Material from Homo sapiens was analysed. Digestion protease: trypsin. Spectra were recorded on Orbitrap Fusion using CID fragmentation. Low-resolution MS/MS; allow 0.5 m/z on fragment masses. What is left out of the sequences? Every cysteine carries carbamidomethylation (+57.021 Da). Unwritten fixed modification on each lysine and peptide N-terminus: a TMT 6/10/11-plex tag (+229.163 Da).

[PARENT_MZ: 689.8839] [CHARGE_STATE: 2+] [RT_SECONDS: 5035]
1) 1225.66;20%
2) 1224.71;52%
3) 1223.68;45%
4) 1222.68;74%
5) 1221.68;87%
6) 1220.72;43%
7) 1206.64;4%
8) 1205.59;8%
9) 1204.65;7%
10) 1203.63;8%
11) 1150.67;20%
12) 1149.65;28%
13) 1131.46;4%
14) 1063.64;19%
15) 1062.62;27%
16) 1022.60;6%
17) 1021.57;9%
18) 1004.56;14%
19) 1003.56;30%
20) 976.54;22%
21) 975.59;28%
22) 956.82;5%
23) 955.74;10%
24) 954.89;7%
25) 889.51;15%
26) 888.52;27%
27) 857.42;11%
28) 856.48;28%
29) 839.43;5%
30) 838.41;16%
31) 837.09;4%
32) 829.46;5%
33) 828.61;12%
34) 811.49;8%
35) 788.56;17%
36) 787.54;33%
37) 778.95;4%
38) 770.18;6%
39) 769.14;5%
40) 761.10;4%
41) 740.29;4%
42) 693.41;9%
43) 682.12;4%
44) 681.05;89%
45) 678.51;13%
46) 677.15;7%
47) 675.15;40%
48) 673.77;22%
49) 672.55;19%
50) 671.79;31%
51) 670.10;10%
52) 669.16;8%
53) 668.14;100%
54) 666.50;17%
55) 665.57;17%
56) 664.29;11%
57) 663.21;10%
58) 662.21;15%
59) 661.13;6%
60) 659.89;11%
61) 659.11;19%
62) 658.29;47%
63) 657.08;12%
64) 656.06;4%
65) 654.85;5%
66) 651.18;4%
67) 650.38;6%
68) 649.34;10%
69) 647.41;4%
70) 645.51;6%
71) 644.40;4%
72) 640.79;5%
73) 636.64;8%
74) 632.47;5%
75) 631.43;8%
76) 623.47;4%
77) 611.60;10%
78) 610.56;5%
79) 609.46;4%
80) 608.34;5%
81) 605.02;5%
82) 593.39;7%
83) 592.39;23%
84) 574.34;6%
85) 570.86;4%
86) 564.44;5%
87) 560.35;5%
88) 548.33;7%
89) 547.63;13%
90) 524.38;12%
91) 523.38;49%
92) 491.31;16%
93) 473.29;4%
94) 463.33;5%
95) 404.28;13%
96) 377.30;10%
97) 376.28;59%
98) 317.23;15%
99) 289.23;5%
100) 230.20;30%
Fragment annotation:
ion	m/z
y2 +FK	523.38
y4 +TY	787.54
y5 +T	888.52
y6 +S	975.59
y7 +S	1062.62
b1 +S	317.23
b2 +S	404.28
b3 +S	491.31
b4 +T	592.39
b5 +T	693.41
b6 +Y	856.48
b7 +F	1003.56
b3-H2O	473.29
b4-H2O	574.34
b6-H2O	838.41
a1	289.23
a3	463.33
y1 or a2	376.28
precursor-H2O(2+)	681.05
y2 iso1	524.38
b4 iso1	593.39
y4 iso1	788.56
b6-H2O iso1	839.43
b6 iso1	857.42
y5 iso1	889.51
y6 iso1	976.54
b7 iso1	1004.56
y7 iso1	1063.64
Sequence: SSSTTYFK
Conf.: 99%
Mods: only the fixed ones; Molecular formula: C57[13C]8H101N11[15N]2O19; Calculated monoisotopic mass: 1377.7546 Da; Mass error: -1.0 ppm; Share of listed intensity explained: 36%; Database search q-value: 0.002; From protein: Adhesion G-protein coupled receptor G6 (ADGRG6, Q86SQ4); Location: 1179-1186; Taxon: Homo sapiens; Observed mass: 1377.753 Da; Residues whose order the peaks leave open: none